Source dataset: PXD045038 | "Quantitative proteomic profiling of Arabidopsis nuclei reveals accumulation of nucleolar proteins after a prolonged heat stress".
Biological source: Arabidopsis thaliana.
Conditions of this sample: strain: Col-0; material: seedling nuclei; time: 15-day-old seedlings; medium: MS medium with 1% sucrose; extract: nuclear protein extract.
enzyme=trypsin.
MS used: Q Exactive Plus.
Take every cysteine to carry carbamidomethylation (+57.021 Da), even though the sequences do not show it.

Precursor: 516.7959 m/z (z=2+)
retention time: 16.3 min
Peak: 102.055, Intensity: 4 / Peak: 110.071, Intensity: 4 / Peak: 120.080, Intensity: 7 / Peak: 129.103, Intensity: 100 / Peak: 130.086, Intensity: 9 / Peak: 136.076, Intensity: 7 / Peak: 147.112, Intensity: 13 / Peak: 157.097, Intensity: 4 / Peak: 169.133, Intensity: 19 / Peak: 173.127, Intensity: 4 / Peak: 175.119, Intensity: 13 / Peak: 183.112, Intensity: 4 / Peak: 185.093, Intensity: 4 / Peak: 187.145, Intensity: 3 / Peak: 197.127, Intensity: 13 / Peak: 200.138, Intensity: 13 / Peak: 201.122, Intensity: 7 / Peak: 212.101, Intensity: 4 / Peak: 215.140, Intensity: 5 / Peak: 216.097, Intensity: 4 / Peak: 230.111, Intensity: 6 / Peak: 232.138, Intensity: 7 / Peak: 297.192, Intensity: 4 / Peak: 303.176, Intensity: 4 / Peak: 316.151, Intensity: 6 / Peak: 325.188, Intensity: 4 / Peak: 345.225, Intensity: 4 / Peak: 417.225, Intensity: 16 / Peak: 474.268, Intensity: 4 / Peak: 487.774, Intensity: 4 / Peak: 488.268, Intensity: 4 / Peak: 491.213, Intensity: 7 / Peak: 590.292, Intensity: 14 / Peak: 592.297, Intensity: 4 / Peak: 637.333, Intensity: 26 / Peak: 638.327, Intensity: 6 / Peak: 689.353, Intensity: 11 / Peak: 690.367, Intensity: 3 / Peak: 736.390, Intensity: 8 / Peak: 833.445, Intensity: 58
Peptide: AKPVYEAVR
Chance of being right: 99%
Error: +0.8 ppm | Bonds covered: 6 of 8 | Neutral mass: 1031.577 Da | Cleavage: one end was not made by the enzyme
Annotation:
175.119  y1
345.225  y3
474.268  y4
637.333  y5
736.390  y6
833.445  y7
417.225  y7(2+)
200.138  b2
297.192  b3
183.112  b2-NH3
102.055  imm. E
136.076  imm. Y